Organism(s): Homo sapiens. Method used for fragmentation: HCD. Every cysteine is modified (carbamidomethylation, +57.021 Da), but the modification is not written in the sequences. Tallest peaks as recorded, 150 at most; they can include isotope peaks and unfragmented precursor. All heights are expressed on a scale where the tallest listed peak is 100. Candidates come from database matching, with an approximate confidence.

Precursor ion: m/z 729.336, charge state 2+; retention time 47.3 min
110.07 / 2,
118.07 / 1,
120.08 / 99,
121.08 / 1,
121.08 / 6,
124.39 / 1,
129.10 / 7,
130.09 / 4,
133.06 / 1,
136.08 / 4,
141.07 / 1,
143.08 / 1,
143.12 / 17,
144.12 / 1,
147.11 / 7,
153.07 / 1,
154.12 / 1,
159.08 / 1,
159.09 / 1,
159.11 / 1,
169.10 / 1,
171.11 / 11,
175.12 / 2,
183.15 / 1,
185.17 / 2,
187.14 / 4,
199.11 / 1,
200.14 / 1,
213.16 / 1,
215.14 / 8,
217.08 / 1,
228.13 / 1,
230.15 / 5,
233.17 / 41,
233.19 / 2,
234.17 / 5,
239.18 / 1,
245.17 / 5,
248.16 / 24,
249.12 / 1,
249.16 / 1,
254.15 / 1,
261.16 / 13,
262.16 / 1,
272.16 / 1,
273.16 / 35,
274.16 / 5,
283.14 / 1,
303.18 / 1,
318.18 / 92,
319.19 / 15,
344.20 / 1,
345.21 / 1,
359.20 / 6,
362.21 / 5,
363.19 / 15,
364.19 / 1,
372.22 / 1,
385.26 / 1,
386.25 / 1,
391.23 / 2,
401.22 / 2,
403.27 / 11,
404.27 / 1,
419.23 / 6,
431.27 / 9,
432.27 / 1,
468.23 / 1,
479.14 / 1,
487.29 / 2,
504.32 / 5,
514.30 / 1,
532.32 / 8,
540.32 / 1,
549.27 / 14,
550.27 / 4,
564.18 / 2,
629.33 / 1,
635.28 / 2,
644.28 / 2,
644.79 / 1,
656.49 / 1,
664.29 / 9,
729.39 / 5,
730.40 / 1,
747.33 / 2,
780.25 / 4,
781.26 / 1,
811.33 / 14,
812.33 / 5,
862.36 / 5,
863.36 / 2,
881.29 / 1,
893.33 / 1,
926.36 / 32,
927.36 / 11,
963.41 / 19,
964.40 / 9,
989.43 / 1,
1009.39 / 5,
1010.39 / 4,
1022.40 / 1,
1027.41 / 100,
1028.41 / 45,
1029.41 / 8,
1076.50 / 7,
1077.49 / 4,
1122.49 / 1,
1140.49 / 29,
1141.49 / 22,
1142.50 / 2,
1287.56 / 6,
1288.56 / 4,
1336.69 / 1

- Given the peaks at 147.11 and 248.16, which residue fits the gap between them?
  gap=101.05; residue=threonine (T); residue mass=101.05

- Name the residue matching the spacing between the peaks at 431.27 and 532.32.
  Gap of 101.05 observed, consistent with residue mass 101.05 for threonine (T).

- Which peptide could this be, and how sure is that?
  GLFITDM[+15.9949]DWDTK 0.99

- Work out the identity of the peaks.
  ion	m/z
immonium F	120.08
immonium F M+1	121.08
y1-H2O+	129.10
y1-NH3+	130.09
a2+	143.12
a2+ M+1	144.12
y1+	147.11
immonium W	159.09
b2+	171.11
int. IT-CO	187.14
int. IT	215.14
int. TD	217.08
y2-H2O+	230.15
int. LF-CO	233.17
int. LF-CO M+1	234.17
y2+	248.16
y2+ M+1	249.16
int. LF	261.16
int. LF M+1	262.16
b3+	318.18
b3+ M+1	319.19
int. FIT-H2O	344.20
int. FIT	362.21
y3+	363.19
y3+ M+1	364.19
a4+	403.27
a4+ M+1	404.27
b4+	431.27
b4+ M+1	432.27
int. TDM[+15.9949]D	479.14
a5+	504.32
b5-H2O+	514.30
b5+	532.32
y4+	549.27
y4+ M+1	550.27
int. DM[+15.9949]DW	564.18
b6-H2O+	629.33
y10-H2O++	635.28
y10++	644.28
y10++ M+1	644.79
y5+	664.29
y6-CH4SO+	747.33
y6+	811.33
y6+ M+1	812.33
y7-CH4SO+	862.36
y7-CH4SO+ M+1	863.36
y7+	926.36
y7+ M+1	927.36
y8-CH4SO+	963.41
y8-CH4SO+ M+1	964.40
y8-H2O+	1009.39
y8-H2O+ M+1	1010.39
y8+	1027.41
y8+ M+1	1028.41
y8+ M+2	1029.41
y9-CH4SO+	1076.50
y9-CH4SO+ M+1	1077.49
y9-H2O+	1122.49
y9+	1140.49
y9+ M+1	1141.49
y9+ M+2	1142.50
y10+	1287.56
y10+ M+1	1288.56

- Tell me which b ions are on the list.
  b2, b3, b4 and b5.

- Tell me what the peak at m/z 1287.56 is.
  Peak at m/z 1287.56, assigned y10+: the last 10 residues (FITDMDWDTK), charge 1+.